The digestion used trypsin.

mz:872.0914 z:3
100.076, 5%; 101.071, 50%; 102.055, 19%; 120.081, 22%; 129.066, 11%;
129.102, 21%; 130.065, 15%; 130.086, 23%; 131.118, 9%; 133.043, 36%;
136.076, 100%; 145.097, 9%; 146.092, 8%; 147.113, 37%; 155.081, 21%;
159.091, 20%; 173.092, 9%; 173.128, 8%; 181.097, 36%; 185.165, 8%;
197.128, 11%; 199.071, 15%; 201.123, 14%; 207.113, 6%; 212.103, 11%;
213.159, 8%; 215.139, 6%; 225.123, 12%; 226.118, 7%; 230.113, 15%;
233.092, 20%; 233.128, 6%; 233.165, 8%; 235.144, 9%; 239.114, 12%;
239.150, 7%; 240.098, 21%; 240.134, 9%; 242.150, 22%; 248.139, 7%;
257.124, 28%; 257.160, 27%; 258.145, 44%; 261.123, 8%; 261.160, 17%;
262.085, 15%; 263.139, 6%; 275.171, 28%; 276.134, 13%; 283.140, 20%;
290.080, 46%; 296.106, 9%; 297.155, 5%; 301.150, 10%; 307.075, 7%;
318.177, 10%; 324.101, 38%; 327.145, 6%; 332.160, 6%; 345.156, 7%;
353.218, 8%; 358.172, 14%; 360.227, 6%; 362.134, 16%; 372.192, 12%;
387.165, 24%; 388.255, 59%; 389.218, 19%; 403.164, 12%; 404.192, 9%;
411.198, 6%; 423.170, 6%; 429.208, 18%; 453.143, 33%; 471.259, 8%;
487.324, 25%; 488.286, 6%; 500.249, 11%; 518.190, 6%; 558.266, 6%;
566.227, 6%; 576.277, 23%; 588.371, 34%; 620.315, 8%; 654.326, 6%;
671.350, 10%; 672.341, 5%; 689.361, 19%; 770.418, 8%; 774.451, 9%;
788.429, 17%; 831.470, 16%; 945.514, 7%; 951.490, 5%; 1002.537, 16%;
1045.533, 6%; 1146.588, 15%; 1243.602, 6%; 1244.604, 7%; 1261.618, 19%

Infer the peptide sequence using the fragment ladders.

The precursor ion (m/z 872.0914, charge 3+) has a neutral mass of 2613.252 Da.

Start at 19.018 (water plus a proton) and follow the y series from the C-terminus:
y1 147.113: +128.095 = K
y2 275.171: +128.058 = Q
y3 388.255: +113.084 = L/I
y4 487.324: +99.069 = V
y5 588.371: +101.047 = T
y6 774.451: +186.080 = W
y7 831.470: +57.019 = G
y8 945.514: +114.044 = N
y9 1002.537: +57.023 = G
y11 1146.588: +144.051 = a gap (could be G + S, in either order)
y12 1261.618: +115.030 = D
Last y ion to whole peptide (MH+): 1352.64 = unidentified residues

b series, reading in from the N-terminus, initial value a proton (1.007):
b2 173.092: +172.085 = a gap (could be A + T, in either order)
b3 301.150: +128.058 = Q
b4 429.208: +128.058 = Q
b5 576.277: +147.069 = F
b6 689.361: +113.084 = L/I
b7 788.429: +99.068 = V
b8 951.490: +163.061 = Y

Between the cleavages of b 951.490 and y 1261.618, by the precursor mass: 402.16 = unidentified residues

The steps fix [172.085 Da]QQFLVY[402.16 Da]D[144.051 Da]GNGWTVLQK, where a mass stands for residues that they leave open. L = Leu or Ile.

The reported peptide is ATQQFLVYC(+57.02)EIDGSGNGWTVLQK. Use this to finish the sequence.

The gap of 172.085 is AT, calculated 172.085.
The gap of 402.16 is C(+57.02)EI, calculated 402.157.
The gap of 144.051 is GS, calculated 144.053.
The whole peptide comes to 2613.253 Da, against 2613.252 measured.

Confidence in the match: 0.99
Fragment ions: 101.071 [Imm-Q], 102.055 [Imm-E], 120.081 [Imm-F], 129.102 [y1-H2O+], 130.086 [y1-NH3+], 133.043 [Imm-C(cam)], 136.076 [Imm-Y], 145.097 [a2+], 147.113 [y1+], 155.081 [b2-H2O+], 159.091 [Imm-W], 173.092 [b2+], 173.128 [int. TV-CO], 185.165 [int. LV-CO], 201.123 [int. TV], 212.103 [int. TQ-H2O], 213.159 [int. LV], 230.113 [int. TQ], 233.165 [int. FL-CO], 235.144 [int. VY-CO], 242.150 [int. LQ], 248.139 [int. QF-CO], 257.124 [int. QQ], 257.160 [y2-H2O+], 258.145 [y2-NH3+], 261.160 [int. FL], 262.085 [int. C(+57.02)E-CO], 263.139 [int. VY], 275.171 [y2+], 276.134 [int. QF], 283.140 [b3-H2O+], 290.080 [int. C(+57.02)E], 296.106 [int. YC(+57.02)-CO], 301.150 [b3+], 324.101 [int. YC(+57.02)], 327.145 [int. GWT-H2O], 345.156 [int. GWT], 358.172 [int. TQQ], 360.227 [int. FLV], 388.255 [y3+], 389.218 [int. QFL], 403.164 [int. C(+57.02)EI], 404.192 [int. QQF], 411.198 [b4-H2O+], 423.170 [int. VYC(+57.02)], 429.208 [b4+], 453.143 [int. YC(+57.02)E], 487.324 [y4+], 488.286 [int. QFLV], 518.190 [int. C(+57.02)EID], 558.266 [b5-H2O+], 566.227 [int. YC(+57.02)EI], 576.277 [b5+], 588.371 [y5+], 671.350 [b6-H2O+], 672.341 [b6-NH3+], 689.361 [b6+], 770.418 [b7-H2O+], 774.451 [y6+], 788.429 [b7+], 831.470 [y7+], 945.514 [y8+], 951.490 [b8+], 1002.537 [y9+], 1146.588 [y11+], 1243.602 [y12-H2O+], 1244.604 [y12-H2O+ isotope], 1261.618 [y12+]